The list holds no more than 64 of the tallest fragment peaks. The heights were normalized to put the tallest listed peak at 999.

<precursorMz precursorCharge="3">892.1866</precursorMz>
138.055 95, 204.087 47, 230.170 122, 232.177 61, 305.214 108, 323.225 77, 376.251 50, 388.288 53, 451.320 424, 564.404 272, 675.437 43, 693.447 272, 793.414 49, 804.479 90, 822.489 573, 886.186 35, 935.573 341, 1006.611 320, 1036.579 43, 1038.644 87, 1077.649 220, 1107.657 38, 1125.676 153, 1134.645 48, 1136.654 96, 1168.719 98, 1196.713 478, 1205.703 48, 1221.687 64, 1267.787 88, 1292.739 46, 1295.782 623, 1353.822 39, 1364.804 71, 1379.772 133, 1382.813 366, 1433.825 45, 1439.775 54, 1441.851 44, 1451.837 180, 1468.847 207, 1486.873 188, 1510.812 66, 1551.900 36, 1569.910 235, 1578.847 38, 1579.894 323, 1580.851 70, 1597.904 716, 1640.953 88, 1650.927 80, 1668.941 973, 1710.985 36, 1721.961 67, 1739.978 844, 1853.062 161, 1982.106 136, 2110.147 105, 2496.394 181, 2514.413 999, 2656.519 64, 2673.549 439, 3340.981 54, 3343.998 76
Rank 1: [+304.2071]-AK[+304.2071]TESAVSSQAAIEELK[+304.2071] - 0.99
Modifications: a TMTpro tag on the N-terminus, a TMTpro tag on K2 and a TMTpro tag on K17; Molecular formula: C98[13C]21H203N23[15N]6O38; Calculated mass: 2673.5370 Da; Precursor error: +0.3 ppm; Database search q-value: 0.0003; Protein match: SH3 domain-containing kinase-binding protein 1 (Sh3kbp1, Q925Q9); Stretches of unproven order: K2-E4
Matched peaks: 1668.941 b11, 1739.978 b12, 1597.904 b10, 1295.782 b7, 822.489 y4, 1196.713 b6, 451.320 y1, 1382.813 b8, 935.573 y5, 1579.894 b10-H2O, 1006.611 y6, 564.404 y2, 693.447 y3, 1569.910 a10, 1077.649 y7, 1451.837 b9-H2O, 1853.062 b13, 1125.676 b5, 1982.106 b14, 1379.772 y10, 305.214 cleaved tag, 1168.719 a6, 804.479 y4-H2O, 1640.953 a11, 1267.787 a7, 1038.644 b4, 1650.927 b11-H2O, 1364.804 b8-H2O, 1721.961 b12-H2O, 376.251 b1, 1205.703 y8, 1292.739 y9, 675.437 y3-H2O, 1107.657 b5-H2O, 886.186 prec-H2O+++

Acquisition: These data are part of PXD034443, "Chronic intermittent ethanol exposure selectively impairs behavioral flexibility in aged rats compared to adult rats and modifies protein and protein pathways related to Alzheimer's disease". The material is from Rattus norvegicus. Experimental condition: material: hippocampus; time: aged (70 weeks old at start); tmt mix: ethanol gavage and water gavage rats; fraction: 2. Cleaved with trypsin. Instrument: Q Exactive HF.